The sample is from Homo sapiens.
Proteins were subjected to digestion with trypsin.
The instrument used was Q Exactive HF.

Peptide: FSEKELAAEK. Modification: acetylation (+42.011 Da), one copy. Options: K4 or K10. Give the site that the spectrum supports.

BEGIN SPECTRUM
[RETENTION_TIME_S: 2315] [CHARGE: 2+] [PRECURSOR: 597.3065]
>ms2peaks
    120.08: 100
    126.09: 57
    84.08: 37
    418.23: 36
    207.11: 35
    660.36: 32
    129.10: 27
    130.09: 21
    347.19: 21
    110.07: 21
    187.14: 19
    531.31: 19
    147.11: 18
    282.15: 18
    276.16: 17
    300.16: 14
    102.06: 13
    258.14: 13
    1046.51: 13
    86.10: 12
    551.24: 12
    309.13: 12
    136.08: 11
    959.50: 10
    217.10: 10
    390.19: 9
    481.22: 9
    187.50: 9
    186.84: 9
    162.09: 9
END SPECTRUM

The residue carrying it is K4: FSEK[+42.0106]ELAAEK. y3 at 347.19, y4 at 418.23 and y6 at 660.36 can be matched with the modification on K4, but not with it on K10.

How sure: confident, 99%
Fragment assignments:
y1: 147.11
y2: 276.16
y3: 347.19
y4: 418.23
y5: 531.31
y6: 660.36
y8: 959.50
y1-H2O: 129.10
y1-NH3: 130.09
y2-H2O: 258.14
b2-H2O: 217.10
a2: 207.11
int. EK[+42.0106]-H2O: 282.15
int. EK[+42.0106]: 300.16
K-NH3 immonium: 84.08
L/I immonium: 86.10
E immonium: 102.06
F immonium: 120.08
K(ac)-NH3 immonium: 126.09